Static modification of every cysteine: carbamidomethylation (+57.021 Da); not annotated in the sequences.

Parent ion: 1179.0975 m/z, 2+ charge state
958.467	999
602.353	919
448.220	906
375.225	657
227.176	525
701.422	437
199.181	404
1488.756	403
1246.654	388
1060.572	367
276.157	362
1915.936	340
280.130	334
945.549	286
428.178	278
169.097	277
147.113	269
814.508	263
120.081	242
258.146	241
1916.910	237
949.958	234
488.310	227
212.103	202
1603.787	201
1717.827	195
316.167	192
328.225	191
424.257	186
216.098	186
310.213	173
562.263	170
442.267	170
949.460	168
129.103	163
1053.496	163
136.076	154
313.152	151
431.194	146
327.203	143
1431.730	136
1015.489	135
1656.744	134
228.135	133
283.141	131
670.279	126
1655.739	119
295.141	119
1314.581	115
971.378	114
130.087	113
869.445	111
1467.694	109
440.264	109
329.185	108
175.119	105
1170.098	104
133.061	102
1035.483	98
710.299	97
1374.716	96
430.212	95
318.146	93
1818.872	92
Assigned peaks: 147.113 = y1 +K; 276.157 = y2 +E; 375.225 = y3 +V; 488.310 = y4 +I; 602.353 = y5 +N; 701.422 = y6 +V; 814.508 = y7 +L; 945.549 = y8 +M; 1060.572 = y9 +D; 1246.654 = y10 +W; 1374.716 = y11 +Q; 1431.730 = y12 +G; 1488.756 = y13 +G; 1603.787 = y14 +D; 1717.827 = y15 +N; 1818.872 = y16 +T; 1915.936 = y17 +P; 958.467 = y17^2+; 1015.489 = y18^2+ +N; 227.176 = b2 +LL; 328.225 = b3 +T; 442.267 = b4 +N; 869.445 = b8; 129.103 = y1-18; 130.087 = y1-17; 258.146 = y2-18; 949.460 = y17-18^2+; 949.958 = y17-17^2+; 310.213 = b3-18; 424.257 = b4-18; 199.181 = a2; 1170.098 = parent-18^2+; 212.103 = NP internal; 216.098 = TN internal; 228.135 = NI internal; 295.141 = TNP-18 internal; 313.152 = TNP internal; 327.203 = LVN internal; 329.185 = LTN internal; 428.178 = PTND internal
Matches:
1. LLTNPTNDGGQWDMLVNIVEK, 99%
Modifications: none | Elemental formula: C103H165N27O34S | Calculated monoisotopic mass: 2356.1733 Da | Share of listed intensity explained: 71% | Bond coverage: 19 of 20 | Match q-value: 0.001 | From protein: Bleomycin hydrolase (BLMH, P87362) | Organism: Gallus gallus | Observed mass: 2356.180 Da | Stretches of unproven order: none

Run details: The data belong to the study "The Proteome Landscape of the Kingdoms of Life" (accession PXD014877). Sample details: organism: Gallus gallus; fraction: high-pH fraction 7. Digested with trypsin. Run on Q Exactive, fragmented with HCD.